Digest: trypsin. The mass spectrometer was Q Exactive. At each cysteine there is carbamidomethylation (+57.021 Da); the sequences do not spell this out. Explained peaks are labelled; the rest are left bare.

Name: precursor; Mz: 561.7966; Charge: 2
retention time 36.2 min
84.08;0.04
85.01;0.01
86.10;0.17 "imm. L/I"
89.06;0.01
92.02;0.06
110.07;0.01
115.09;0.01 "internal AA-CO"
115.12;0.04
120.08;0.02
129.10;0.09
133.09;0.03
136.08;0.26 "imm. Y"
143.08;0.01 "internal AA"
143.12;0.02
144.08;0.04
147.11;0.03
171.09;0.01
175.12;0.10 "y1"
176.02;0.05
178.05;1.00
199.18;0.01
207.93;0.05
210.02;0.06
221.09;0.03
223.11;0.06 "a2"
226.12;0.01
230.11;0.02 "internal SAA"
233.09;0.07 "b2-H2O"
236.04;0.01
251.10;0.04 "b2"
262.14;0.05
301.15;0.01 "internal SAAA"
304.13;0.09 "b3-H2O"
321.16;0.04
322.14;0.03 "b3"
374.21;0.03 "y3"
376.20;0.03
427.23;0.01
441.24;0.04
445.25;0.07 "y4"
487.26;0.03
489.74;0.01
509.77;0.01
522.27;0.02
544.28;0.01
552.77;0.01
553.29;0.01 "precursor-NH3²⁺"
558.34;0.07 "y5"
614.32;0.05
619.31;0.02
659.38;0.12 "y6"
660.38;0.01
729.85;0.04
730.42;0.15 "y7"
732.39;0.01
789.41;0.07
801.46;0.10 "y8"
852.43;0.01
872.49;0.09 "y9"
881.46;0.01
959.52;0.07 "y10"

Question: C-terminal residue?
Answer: Arginine [R].

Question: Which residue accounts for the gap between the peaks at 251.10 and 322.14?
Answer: The two peaks differ by 71.04; this matches alanine (A), residue mass 71.04.

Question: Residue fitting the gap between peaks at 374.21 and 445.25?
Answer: The difference is 71.04, which corresponds to alanine (A), residue mass 71.04.

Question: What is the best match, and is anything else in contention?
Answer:
  YSAAATIAAQR [0.99]

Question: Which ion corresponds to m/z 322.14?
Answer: Peak m/z 322.14 -> b3: the first 3 residues (YSA), charge 1+.

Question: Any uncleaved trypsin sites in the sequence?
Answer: Count: 0.

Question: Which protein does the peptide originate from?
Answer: DUF1989 domain-containing protein (RAM_13400, A0A9R0NV77), residues 56 to 66.